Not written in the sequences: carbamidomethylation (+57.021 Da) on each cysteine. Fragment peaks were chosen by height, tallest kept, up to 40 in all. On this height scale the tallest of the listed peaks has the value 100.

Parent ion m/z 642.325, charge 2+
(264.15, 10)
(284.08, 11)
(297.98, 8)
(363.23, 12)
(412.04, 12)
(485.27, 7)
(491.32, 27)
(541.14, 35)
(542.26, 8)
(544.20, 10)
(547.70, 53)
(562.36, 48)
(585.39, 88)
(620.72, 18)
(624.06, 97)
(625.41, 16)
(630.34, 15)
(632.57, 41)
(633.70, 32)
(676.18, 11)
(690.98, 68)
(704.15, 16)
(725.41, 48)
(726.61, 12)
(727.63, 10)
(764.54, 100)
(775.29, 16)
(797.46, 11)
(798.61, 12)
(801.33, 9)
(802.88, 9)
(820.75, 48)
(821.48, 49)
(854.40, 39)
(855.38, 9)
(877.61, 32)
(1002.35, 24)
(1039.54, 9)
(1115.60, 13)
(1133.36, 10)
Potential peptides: {"EDGQEYAQVIK(+4)": 0.99}
Mods: a SILAC label on K11; Theoretical neutral mass: 1282.6343 Da; Share of listed intensity explained: 33%; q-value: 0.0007; Order taken from the database: E1-D2, G3-Q4
Peak identities: y6 (725.41); y5 (562.36); y7 (854.40); b5-H2O (541.14); y4 (491.32); b9-H2O (1002.35); b7-H2O (775.29); b6-H2O (704.15); b10-H2O (1115.60); y6 isotope (726.61); b4-H2O (412.04); y3 (363.23); b3-H2O (284.08); b10 (1133.36); y2 (264.15); y7 isotope (855.38); y9 (1039.54); b5-H2O isotope (542.26)

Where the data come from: Derived from Homo sapiens. Recorded for this sample: strain: Flp-In T-REx 293; material: cells; time: 3 h induction. The protease here was trypsin. The experiment used LTQ Orbitrap Elite as its mass spectrometer. MS2 resolution: low (0.5 m/z tolerance).